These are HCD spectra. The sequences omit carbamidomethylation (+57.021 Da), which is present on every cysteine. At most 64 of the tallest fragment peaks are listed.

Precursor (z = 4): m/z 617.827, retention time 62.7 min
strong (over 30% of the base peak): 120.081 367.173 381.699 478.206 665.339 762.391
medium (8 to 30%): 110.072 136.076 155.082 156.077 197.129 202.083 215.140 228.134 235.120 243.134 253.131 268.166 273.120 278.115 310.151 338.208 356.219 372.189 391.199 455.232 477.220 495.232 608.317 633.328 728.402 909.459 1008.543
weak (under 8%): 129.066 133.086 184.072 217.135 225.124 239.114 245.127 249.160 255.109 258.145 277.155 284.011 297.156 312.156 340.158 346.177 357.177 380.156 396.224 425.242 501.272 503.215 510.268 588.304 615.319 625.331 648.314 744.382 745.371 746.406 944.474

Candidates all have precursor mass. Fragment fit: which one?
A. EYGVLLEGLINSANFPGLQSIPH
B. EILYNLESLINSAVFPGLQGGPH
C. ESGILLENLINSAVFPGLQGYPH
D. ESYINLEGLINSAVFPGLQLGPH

B fits best. Matched b and y ions: 2 for A, 15 for B, 2 for C and 3 for D.

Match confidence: 0.99
Fragment assignments: 110.072 imm H; 120.081 imm F; 136.076 imm Y; 155.082 internal-PG; 156.077 y1; 184.072 internal-NS-H2O; 202.083 internal-NS; 215.140 a2; 217.135 internal-FP-CO; 225.124 b2-H2O; 228.134 internal-NL; 235.120 y2-H2O; 243.134 b2; 245.127 internal-FP; 249.160 internal-LY-CO; 253.131 y2; 255.109 internal-NSA-H2O; 258.145 internal-SAV; 268.166 internal-PGL; 273.120 internal-NSA; 277.155 internal-LY; 278.115 internal-YN; 310.151 y3; 338.208 b3-H2O; 356.219 b3; 357.177 internal-NLE; 367.173 y4; 372.189 internal-NSAV; 381.699 y8(2+); 391.199 internal-LYN; 396.224 internal-PGLQ; 455.232 y9(2+); 478.206 y5-NH3; 495.232 y5; 501.272 b4-H2O; 510.268 internal-PGLQGG; 608.317 y6; 615.319 b5-H2O; 633.328 b5; 648.314 y7-NH3; 665.339 y7; 728.402 b6-H2O; 745.371 y8-NH3; 746.406 b6; 762.391 y8; 909.459 y9; 944.474 b8-H2O